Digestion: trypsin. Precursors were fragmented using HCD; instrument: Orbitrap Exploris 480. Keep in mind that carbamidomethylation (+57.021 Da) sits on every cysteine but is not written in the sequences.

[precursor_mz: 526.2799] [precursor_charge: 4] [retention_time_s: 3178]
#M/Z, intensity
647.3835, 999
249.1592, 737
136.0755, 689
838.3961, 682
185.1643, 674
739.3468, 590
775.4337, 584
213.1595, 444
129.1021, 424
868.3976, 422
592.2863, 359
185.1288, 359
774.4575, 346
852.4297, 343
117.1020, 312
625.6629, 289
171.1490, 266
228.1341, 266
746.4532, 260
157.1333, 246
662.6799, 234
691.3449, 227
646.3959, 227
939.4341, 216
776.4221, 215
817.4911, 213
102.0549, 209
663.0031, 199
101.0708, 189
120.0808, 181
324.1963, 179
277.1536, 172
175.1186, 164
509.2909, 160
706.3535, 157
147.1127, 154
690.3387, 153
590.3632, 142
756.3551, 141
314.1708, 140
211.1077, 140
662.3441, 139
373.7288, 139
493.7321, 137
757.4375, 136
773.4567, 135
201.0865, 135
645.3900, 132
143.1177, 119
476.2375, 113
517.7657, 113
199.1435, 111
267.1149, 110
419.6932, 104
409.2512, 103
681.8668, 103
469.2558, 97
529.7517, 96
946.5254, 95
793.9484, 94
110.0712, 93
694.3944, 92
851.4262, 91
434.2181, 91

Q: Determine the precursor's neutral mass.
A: From (m/z − 1.00728) × 4 we get 2101.090 Da.

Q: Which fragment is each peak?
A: 101.0708 immonium Q, 102.0549 immonium E, 175.1186 y_1, 211.1077 b_2-17, 228.1341 b_2, 324.1963 y_6^2, 373.7288 y_7^2, 409.2512 y_8^2, 509.2909 y_10^2, 590.3632 y_5, 625.6629 y_17^3, 647.3835 y_6, 694.3944 y_13^2, 746.4532 y_7, 793.9484 y_15^2, 817.4911 y_8, 946.5254 y_9

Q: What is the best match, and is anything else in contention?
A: VQCQAQKELAEAVGSTVKR
Confidence in the match: secure, 99%
Alternatives: nothing close
Likely co-fragmented peptide: IAEFGTVCR, charge 2, m/z 526.76; its peaks: 185.1288 b_2, 314.1708 b_3, 434.2181 y_3, 592.2863 y_5, 868.3976 y_7, 939.4341 y_8